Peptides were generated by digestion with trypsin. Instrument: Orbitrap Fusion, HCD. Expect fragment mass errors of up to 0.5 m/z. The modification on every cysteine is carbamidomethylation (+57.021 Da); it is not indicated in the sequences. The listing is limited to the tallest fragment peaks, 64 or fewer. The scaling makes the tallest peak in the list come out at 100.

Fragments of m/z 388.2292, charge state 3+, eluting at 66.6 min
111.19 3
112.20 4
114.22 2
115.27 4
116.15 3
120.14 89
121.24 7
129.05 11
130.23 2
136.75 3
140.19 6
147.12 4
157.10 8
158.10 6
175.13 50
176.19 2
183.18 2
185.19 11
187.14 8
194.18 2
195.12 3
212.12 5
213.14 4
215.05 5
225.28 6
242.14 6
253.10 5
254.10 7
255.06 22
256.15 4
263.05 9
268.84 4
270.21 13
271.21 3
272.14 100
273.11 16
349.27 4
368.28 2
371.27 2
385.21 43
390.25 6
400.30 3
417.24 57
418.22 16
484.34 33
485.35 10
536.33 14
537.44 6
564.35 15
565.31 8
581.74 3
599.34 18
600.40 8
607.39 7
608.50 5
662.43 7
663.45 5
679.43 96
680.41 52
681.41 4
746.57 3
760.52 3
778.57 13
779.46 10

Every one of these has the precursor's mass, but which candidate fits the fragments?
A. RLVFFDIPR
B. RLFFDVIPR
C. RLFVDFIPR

Answer: B
Count of matched b and y ions: 8 for A, 12 for B and 8 for C.

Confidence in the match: 0.99
Fragment matches: 175.13 -> y1+ | 272.14 -> y2+ | 385.21 -> y3+ | 484.34 -> y4+ | 599.34 -> y5+ | 746.57 -> y6+ | 270.21 -> b2+ | 417.24 -> b3+ | 564.35 -> b4+ | 679.43 -> b5+ | 778.57 -> b6+ | 157.10 -> y1-H2O+ | 255.06 -> y2-NH3+ | 368.28 -> y3-NH3+ | 129.05 -> a1+ | 536.33 -> a4+ | 120.14 -> imm F | 418.22 -> b3+ isotope | 485.35 -> y4+ isotope | 600.40 -> y5+ isotope | 680.41 -> b5+ isotope